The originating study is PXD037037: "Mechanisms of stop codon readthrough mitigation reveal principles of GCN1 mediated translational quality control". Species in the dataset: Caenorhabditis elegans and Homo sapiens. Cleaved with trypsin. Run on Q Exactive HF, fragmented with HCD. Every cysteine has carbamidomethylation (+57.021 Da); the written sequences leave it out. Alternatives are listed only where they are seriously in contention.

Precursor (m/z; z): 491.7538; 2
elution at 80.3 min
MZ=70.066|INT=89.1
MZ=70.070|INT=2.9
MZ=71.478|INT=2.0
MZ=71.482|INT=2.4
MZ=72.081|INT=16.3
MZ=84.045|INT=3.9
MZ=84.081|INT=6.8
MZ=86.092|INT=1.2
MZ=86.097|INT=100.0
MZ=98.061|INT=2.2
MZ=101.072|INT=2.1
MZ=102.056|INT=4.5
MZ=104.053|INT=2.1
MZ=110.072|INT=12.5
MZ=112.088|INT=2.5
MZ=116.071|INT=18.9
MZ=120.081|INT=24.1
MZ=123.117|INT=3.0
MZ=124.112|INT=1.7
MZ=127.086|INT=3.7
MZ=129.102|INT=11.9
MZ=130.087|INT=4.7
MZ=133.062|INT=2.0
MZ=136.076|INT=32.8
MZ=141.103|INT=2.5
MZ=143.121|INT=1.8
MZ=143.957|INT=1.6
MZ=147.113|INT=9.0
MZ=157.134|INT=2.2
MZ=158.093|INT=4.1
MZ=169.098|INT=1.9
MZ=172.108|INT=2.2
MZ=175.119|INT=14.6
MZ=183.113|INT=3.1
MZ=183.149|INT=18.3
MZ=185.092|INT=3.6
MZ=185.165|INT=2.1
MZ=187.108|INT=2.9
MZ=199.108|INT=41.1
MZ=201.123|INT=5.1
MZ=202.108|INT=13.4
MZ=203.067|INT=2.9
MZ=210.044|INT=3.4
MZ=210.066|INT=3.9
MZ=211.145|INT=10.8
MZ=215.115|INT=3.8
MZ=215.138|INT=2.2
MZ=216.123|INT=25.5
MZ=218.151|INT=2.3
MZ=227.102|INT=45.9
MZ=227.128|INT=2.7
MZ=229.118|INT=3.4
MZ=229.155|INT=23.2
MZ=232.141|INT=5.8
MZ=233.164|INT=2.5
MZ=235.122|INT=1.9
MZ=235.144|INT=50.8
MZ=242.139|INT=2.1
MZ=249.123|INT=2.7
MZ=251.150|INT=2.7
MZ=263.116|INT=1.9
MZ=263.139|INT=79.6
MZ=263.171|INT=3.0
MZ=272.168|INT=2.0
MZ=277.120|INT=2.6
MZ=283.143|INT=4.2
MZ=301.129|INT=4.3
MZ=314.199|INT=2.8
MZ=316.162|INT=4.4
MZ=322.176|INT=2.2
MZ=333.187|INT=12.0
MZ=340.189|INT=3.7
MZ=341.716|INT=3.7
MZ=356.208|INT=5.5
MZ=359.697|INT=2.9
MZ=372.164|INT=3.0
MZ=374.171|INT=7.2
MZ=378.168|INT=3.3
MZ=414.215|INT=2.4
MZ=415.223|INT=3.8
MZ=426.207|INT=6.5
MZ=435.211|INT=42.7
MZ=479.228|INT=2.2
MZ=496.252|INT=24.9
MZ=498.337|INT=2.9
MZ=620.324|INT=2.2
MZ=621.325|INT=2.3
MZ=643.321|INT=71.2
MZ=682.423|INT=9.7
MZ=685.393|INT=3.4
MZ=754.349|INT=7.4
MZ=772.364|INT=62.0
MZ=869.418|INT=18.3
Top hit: LPEFYTGR
Chance of being right: 99%
Precursor error: +1.1 ppm
Matched intensity: 62%
Cleavages seen: 7 of 7
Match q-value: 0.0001
Protein: EGF-like domain-containing protein (kola-2, Q21850)
Protein's organism: Caenorhabditis elegans
Order not fixed by the main ion series: none
Explained peaks:
* 70.066 = Imm-P
* 84.045 = Imm-E-H2O
* 86.097 = Imm-L/I
* 102.056 = Imm-E
* 112.088 = Imm-R-NH3
* 120.081 = Imm-F
* 136.076 = Imm-Y
* 158.093 = y1-NH3+
* 175.119 = y1+
* 183.149 = a2+
* 199.108 = int(PE-CO)
* 211.145 = b2+
* 215.115 = y2-NH3+
* 227.102 = int(PE)
* 232.141 = y2+
* 249.123 = int(EF-CO)
* 277.120 = int(EF)
* 316.162 = y3-NH3+
* 322.176 = b3-H2O+
* 333.187 = y3+
* 340.189 = b3+
* 374.171 = int(PEF)
* 378.168 = y6-NH3++
* 426.207 = y7-H2O++
* 435.211 = y7++
* 479.228 = y4-NH3+
* 496.252 = y4+
* 643.321 = y5+
* 754.349 = y6-H2O+
* 772.364 = y6+
* 869.418 = y7+